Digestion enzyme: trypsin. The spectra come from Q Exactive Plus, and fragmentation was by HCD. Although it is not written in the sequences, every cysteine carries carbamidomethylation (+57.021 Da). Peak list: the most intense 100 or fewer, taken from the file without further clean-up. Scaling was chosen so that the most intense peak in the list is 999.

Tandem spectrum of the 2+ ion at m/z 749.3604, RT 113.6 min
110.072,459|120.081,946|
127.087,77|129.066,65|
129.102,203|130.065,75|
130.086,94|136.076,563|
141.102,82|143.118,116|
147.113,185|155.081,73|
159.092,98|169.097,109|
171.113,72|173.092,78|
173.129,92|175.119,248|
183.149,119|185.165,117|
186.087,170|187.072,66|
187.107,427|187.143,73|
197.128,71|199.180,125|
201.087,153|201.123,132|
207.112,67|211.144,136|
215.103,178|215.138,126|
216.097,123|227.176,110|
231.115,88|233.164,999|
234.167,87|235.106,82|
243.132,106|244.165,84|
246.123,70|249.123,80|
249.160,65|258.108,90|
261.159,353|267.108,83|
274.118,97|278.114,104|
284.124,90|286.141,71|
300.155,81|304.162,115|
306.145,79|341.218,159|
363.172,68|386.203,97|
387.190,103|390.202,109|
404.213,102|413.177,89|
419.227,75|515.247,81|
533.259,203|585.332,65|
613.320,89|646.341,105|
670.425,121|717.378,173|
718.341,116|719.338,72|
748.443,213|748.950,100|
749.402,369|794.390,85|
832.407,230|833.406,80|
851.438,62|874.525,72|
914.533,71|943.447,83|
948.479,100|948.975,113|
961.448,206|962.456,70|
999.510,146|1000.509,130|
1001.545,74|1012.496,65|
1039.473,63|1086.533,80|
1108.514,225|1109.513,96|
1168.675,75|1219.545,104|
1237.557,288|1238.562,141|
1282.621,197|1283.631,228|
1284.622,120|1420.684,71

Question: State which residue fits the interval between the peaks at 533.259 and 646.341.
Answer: The gap comes to 113.082. The residue that fits is leucine or isoleucine (L/I), residue mass 113.084.

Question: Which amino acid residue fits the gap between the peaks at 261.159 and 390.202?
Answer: The gap is 129.043, which matches glutamate (E), residue mass 129.043.

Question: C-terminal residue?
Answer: That is lysine (K).

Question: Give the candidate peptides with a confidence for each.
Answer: FIEFEDALEQEK - 99%

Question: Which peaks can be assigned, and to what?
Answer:
120.081	immonium F
129.102	y1-H2O
130.086	y1-NH3
147.113	y1
233.164	a2
234.167	a2 isotope
261.159	b2
300.155	DAL internal
386.203	y3-H2O
387.190	y3-NH3
390.202	b3
404.213	y3
515.247	y4-H2O
533.259	y4
646.341	y5
717.378	y6
832.407	y7
833.406	y7 isotope
961.448	y8
962.456	y8 isotope
1108.514	y9
1109.513	y9 isotope
1219.545	y10-H2O
1237.557	y10
1238.562	y10 isotope

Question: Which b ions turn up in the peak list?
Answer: b2 and b3.